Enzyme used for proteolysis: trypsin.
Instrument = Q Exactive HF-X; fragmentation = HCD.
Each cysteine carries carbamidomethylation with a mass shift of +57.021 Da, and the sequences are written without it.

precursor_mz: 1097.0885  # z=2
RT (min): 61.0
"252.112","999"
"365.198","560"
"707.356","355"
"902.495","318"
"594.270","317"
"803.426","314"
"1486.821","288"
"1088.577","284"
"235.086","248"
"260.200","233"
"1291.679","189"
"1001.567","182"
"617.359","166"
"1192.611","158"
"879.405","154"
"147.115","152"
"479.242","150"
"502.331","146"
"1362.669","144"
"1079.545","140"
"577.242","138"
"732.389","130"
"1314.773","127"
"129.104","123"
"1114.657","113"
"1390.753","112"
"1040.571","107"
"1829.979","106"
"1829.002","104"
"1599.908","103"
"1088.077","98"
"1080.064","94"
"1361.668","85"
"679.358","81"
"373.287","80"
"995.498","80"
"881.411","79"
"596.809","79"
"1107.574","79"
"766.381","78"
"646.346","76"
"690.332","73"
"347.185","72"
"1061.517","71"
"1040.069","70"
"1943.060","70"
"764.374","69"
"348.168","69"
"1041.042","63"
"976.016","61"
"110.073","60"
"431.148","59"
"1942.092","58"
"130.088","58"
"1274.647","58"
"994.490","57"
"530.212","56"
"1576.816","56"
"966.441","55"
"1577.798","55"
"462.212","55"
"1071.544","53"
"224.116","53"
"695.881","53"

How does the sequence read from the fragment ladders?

The precursor appears at m/z 1097.0885 with charge 2+; its neutral mass is 2192.162 Da.

We read the y series from the C-terminus, starting from water plus a proton (19.018):
y1 147.115: +128.097 = K
y2 260.200: +113.085 = L/I
y3 373.287: +113.087 = L/I
y4 502.331: +129.044 = E
y5 617.359: +115.028 = D
y6 732.389: +115.030 = D
y7 803.426: +71.037 = A
y8 902.495: +99.069 = V
y9 1001.567: +99.072 = V
y10 1114.657: +113.090 = L/I
y12 1314.773: +200.116 = maybe L/I + S, or T + V; order not shown
y14 1486.821: +172.048 = maybe D + G; order not shown
y15 1599.908: +113.087 = L/I
Last y ion to MH+: 593.26 = an unassigned stretch

The b series goes from the N-terminus, and its starting value is a proton (1.007):
b2 252.112: +251.105 = maybe H + N; order not shown
b3 365.198: +113.086 = L/I
b4 479.242: +114.044 = N
b5 594.270: +115.028 = D
b6 707.356: +113.086 = L/I
b7 764.374: +57.018 = G
b8 879.405: +115.031 = D
b9 966.441: +87.036 = S
b11 1192.611: +226.170 = maybe L/I + L/I
b12 1291.679: +99.068 = V
b13 1390.753: +99.074 = V
b? 1576.816: +186.063 = maybe W, or A + D, or E + G; order not shown

The complement of y 1114.657 lies 113.08 from b 966.441: L/I

So far the sequence reads <gap 251.105>LNDLGDSLLVVADDELLK, with masses in place of the unread parts. L = Leu or Ile.

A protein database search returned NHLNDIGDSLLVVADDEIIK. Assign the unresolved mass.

The gap of 251.105 is NH, calculated 251.102.
The whole peptide comes to 2192.132 Da, against 2192.162 measured.

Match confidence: 0.99
Annotation:
252.112  b2
365.198  b3
707.356  b6
902.495  y8
594.270  b5
803.426  y7
1486.821  y14
1088.577  precursor-NH3^2
235.086  b2-NH3
260.200  y2
1291.679  b12
1001.567  y9
617.359  y5
1192.611  b11
879.405  b8
147.115  y1
479.242  b4
502.331  y4
577.242  b5-NH3
732.389  y6
1314.773  y12
129.104  y1-H2O
1114.657  y10
1390.753  b13
1040.571  y19^2 13C
1599.908  y15
1088.077  precursor-H2O^2
679.358  a6
373.287  y3
596.809  b11^2
646.346  b12^2
690.332  b6-NH3
347.185  b3-H2O
1061.517  b10-H2O
1040.069  y19^2
764.374  b7
348.168  b3-NH3
110.073  imm H
431.148  internal ADDE
130.088  y1-NH3
1274.647  b12-NH3
1576.816  b15
966.441  b9
462.212  b4-NH3
224.116  a2
695.881  b13^2